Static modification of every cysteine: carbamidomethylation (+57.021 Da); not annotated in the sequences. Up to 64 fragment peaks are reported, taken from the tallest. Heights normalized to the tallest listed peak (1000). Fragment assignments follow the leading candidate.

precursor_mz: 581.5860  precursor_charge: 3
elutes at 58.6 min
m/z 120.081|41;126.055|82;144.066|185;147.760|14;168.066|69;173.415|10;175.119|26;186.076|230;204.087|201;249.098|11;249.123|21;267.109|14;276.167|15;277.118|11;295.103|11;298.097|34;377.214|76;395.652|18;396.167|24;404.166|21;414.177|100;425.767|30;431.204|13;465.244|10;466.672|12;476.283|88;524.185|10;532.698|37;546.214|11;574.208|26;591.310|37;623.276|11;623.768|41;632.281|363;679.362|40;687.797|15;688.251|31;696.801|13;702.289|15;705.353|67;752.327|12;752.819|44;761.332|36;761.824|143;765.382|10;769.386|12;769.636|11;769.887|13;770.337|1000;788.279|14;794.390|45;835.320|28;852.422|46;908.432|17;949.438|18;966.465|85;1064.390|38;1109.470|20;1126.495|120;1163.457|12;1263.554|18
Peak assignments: no ion series assigned
Suggested sequence: no peptide assigned
Neutral mass: 1741.736 Da

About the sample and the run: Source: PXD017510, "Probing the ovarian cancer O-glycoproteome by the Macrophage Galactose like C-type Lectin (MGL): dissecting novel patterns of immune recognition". Sample source (organism): Homo sapiens. Recorded for this sample: strain: OVCAR-3; material: total cell lysate; genotype: COSMC knockout (SimpleCell); medium: RPMI 1640 with 10% fetal calf serum; health: ovarian cancer; extract: VVA lectin weak affinity chromatography Tn-glycopeptide enrichment. Proteins were proteolysed with trypsin. How were the spectra acquired? On Orbitrap Fusion, using HCD.